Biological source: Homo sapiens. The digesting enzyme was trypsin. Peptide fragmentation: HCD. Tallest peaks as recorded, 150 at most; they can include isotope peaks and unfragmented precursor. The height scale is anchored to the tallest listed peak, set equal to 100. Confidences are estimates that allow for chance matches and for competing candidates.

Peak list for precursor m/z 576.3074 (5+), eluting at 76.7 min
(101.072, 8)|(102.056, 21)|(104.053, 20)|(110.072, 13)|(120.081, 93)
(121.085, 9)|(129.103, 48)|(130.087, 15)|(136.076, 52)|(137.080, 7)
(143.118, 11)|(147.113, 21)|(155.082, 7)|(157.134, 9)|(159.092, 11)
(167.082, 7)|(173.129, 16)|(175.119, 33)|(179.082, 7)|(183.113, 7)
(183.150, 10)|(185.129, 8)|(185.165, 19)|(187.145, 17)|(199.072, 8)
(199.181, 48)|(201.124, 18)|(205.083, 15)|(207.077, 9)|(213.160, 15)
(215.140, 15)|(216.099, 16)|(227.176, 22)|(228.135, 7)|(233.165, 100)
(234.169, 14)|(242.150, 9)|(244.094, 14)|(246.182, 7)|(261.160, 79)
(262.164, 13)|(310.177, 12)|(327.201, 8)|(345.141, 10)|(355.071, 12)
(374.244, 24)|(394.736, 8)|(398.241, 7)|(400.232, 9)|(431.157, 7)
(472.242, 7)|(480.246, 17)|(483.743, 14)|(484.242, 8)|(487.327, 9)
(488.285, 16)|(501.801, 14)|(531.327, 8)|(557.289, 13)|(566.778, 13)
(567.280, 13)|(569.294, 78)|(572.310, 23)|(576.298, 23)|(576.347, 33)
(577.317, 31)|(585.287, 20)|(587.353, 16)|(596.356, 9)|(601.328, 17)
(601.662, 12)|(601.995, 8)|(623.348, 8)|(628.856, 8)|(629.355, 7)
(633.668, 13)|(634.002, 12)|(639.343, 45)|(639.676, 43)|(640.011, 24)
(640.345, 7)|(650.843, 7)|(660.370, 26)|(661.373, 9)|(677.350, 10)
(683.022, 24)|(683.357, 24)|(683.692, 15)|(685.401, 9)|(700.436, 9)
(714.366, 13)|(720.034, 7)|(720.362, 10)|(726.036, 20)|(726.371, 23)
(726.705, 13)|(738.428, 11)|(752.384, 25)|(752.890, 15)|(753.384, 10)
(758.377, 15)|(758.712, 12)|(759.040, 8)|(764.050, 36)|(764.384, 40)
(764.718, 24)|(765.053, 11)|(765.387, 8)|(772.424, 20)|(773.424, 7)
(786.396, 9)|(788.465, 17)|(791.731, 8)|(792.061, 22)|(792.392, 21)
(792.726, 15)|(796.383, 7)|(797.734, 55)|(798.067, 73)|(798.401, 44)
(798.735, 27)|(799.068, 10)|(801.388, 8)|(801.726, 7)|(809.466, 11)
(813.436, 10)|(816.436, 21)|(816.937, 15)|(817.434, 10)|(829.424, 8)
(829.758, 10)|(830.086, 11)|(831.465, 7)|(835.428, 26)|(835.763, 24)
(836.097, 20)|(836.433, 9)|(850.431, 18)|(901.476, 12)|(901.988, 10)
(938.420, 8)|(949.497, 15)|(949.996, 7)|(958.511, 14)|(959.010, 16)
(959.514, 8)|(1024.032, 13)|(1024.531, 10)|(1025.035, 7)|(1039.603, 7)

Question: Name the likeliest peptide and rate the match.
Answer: IFILTNEMNGLKEENETLKEEVKR (99%)

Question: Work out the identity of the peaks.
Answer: E immonium = 102.056, M immonium = 104.053, F immonium = 120.081, F immonium 13C = 121.085, y1 = 175.119, internal LT-CO = 187.145, internal IL-CO = 199.181, internal LT = 215.140, internal TN = 216.099, internal IL = 227.176, a2 = 233.165, a2 13C = 234.169, internal NE = 244.094, b2 = 261.160, b2 13C = 262.164, internal TNE = 345.141, b3 = 374.244, y6++ = 394.736, b4 = 487.327, y8++ = 501.801, y4 = 531.327, y15+++ = 601.328, y15+++ 13C = 601.662, y15+++ 13C2 = 601.995, y10++ = 623.348, y16+++ = 639.343, y16+++ 13C = 639.676, y16+++ 13C2 = 640.011, y16+++ 13C3 = 640.345, y5 = 660.370, y5 13C = 661.373, y17+++ = 683.022, y17+++ 13C = 683.357, y17+++ 13C2 = 683.692, y18+++ = 726.036, y18+++ 13C = 726.371, y18+++ 13C2 = 726.705, y19+++ = 764.050, y19+++ 13C = 764.384, y19+++ 13C2 = 764.718, y19+++ 13C3 = 765.053, y6 = 788.465, y20+++ = 797.734, y20+++ 13C = 798.067, y20+++ 13C2 = 798.401, y20+++ 13C3 = 798.735, y13++ = 816.436, y13++ 13C = 816.937, y13++ 13C2 = 817.434, b7 = 831.465, y21+++ = 835.428, y21+++ 13C = 835.763, y21+++ 13C2 = 836.097, y21+++ 13C3 = 836.433, y16-H2O++ = 949.497, y16-H2O++ 13C = 949.996, y16++ = 958.511, y16++ 13C = 959.010, y16++ 13C2 = 959.514, y17++ = 1024.032, y17++ 13C = 1024.531, y17++ 13C2 = 1025.035

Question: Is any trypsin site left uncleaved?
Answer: The count is 3, after K12, K19 and K23.

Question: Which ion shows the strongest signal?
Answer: That's a2 at m/z 233.165, in other words the first 2 residues (IF), charge 1+, minus CO.

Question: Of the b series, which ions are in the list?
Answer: b2, b3, b4 and b7.

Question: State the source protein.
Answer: RBBP8 N-terminal-like protein (RBBP8NL, Q8NC74), residues 101 to 124.